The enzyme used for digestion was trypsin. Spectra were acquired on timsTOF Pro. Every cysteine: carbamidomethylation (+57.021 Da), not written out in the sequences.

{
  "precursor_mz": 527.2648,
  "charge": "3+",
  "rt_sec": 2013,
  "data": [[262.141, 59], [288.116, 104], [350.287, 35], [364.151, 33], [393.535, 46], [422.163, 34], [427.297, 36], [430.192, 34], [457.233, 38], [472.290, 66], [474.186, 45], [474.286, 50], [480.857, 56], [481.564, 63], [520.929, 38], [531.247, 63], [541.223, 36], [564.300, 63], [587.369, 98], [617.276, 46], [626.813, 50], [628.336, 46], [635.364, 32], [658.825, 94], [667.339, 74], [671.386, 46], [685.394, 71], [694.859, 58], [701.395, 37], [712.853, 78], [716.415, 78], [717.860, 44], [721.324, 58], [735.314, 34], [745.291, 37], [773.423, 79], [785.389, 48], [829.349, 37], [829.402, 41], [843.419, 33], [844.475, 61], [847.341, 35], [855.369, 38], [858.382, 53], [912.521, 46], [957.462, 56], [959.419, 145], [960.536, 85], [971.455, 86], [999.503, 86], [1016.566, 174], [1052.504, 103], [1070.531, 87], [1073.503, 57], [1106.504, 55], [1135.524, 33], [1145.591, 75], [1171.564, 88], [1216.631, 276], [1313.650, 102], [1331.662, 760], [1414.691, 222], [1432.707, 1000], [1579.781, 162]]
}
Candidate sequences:
1. FTDAEGDKEIIVDK 99%
Modifications: none
Chemical formula: C69H110N16O26
Calculated monoisotopic mass: 1578.7777 Da
Intensity explained: 56%
Bonds covered: 9 of 13
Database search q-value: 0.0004
Fragment matches:
y2	262.141
internal TDA	288.116
b3	364.151
internal EGDK	430.192
y4	474.286
y10-H2O^2	564.300
y5	587.369
y6	716.415
b8-NH3	847.341
y9	1016.566
b10	1106.504
y10	1145.591
y11	1216.631
y12-H2O	1313.650
y12	1331.662
y13-H2O	1414.691
y13	1432.707
precursor	1579.781